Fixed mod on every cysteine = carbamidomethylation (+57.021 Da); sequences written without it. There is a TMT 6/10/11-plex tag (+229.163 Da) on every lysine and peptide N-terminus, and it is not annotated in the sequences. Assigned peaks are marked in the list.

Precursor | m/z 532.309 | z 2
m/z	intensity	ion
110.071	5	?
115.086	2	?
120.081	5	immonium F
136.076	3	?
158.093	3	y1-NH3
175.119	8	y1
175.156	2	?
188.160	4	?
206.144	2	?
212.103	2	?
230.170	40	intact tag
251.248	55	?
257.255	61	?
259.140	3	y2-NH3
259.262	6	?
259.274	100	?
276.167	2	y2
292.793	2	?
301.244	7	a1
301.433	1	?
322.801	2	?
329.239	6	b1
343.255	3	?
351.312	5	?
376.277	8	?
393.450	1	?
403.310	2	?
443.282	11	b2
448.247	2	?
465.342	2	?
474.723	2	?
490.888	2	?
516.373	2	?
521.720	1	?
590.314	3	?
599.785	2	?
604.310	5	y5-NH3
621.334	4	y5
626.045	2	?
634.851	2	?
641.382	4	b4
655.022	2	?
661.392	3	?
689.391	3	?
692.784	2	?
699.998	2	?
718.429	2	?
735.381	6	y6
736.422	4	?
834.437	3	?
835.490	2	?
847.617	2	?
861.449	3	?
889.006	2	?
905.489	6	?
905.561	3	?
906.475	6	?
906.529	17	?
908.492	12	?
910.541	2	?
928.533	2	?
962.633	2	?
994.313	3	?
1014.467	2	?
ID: VNPTFTR, probability 0.90
Modified residues: only the fixed ones | Bond coverage: 5 of 6 | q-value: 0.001 | Measured neutral mass: 1062.603 Da

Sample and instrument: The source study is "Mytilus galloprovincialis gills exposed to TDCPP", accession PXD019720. Origin (species): Mytilus galloprovincialis. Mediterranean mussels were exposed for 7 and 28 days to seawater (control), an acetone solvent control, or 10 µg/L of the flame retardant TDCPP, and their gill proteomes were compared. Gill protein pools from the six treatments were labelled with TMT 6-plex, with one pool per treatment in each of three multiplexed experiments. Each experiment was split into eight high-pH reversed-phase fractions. Experimental condition: run type: fraction series; material: gills; mixed conditions: control, solvent control (acetone) and TDCPP 10 µg/L at 7 and 28 days; extract: high pH reversed-phase peptide fraction; fraction: fraction 6. The protease here was trypsin. Which instrument? LTQ Orbitrap Elite.